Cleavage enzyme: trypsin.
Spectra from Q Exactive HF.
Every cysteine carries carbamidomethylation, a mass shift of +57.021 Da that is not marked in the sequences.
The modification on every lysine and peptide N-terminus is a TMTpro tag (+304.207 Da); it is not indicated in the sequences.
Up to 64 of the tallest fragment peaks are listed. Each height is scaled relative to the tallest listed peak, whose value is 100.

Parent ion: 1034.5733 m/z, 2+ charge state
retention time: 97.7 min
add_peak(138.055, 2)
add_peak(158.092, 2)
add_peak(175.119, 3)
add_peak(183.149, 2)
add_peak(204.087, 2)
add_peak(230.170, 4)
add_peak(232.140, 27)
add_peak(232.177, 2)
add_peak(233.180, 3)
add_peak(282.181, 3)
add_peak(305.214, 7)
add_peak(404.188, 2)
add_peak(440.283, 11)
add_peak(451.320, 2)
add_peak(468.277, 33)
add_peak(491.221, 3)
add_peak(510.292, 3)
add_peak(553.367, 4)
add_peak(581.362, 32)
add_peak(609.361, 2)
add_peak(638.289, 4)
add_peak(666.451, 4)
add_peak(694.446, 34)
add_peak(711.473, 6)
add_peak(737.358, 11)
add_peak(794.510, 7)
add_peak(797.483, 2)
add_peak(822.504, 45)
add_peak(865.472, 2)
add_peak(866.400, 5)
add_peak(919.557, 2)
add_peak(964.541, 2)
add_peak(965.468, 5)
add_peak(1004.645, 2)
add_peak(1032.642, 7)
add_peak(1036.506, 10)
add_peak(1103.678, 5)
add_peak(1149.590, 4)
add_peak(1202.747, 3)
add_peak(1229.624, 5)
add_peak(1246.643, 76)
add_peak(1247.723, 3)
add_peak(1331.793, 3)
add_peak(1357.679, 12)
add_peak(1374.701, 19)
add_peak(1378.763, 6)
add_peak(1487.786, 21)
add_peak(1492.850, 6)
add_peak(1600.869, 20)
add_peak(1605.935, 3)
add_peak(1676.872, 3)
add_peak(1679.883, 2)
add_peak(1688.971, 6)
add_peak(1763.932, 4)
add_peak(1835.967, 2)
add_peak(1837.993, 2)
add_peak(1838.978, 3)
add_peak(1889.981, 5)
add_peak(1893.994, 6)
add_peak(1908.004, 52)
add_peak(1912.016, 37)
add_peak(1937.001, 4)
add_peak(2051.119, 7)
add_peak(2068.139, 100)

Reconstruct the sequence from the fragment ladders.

The neutral mass is 2067.132 Da for the 2+ precursor at m/z 1034.5733.

Beginning at water plus a proton (19.018), read the y ions from the C-terminus:
y1 175.119: +156.101 = R
y2 232.140: +57.021 = G
y4 404.188: +172.048 = possibly D + G
y5 491.221: +87.033 = S
y6 638.289: +147.068 = F
y7 737.358: +99.069 = V
y8 866.400: +129.042 = E
y9 965.468: +99.068 = V
y10 1036.506: +71.038 = A
y11 1149.590: +113.084 = L/I
y12 1246.643: +97.053 = P
y13 1374.701: +128.058 = Q
y14 1487.786: +113.085 = L/I
y15 1600.869: +113.083 = L/I
The gap from the last y ion to the whole peptide (MH+) is 467.27, which corresponds to Y with the terminal +304.21

b series (read from the N-terminus; start 1.007, a proton):
b1 468.277: +467.270 = Y with the terminal +304.21
b2 581.362: +113.085 = L/I
b3 694.446: +113.084 = L/I
b4 822.504: +128.058 = Q
b5 919.557: +97.053 = P
b6 1032.642: +113.085 = L/I
b7 1103.678: +71.036 = A
b8 1202.747: +99.069 = V
b9 1331.793: +129.046 = E

That gives YLLQPLAVEVFS(172.048 Da)GR; these steps do not settle the rest. L = Leu or Ile.

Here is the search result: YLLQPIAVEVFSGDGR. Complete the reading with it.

Gap 172.048 -> GD (172.048)
Calculated mass 2067.133 Da; observed 2067.132 Da.

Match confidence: firm, 99%
Fragment matches: 175.119 = y1, 232.140 = y2, 404.188 = y4, 491.221 = y5, 638.289 = y6, 737.358 = y7, 866.400 = y8, 965.468 = y9, 1036.506 = y10, 1149.590 = y11, 1246.643 = y12, 1374.701 = y13, 1487.786 = y14, 1600.869 = y15, 468.277 = b1, 581.362 = b2, 694.446 = b3, 822.504 = b4, 919.557 = b5, 1032.642 = b6, 1103.678 = b7, 1202.747 = b8, 1331.793 = b9, 158.092 = y1-NH3, 1229.624 = y12-NH3, 1357.679 = y13-NH3, 440.283 = a1, 553.367 = a2, 666.451 = a3, 794.510 = a4, 1004.645 = a6, 2068.139 = parent, 282.181 = internal PIA, 510.292 = internal PIAVE, 609.361 = internal PIAVEV, 305.214 = intact tag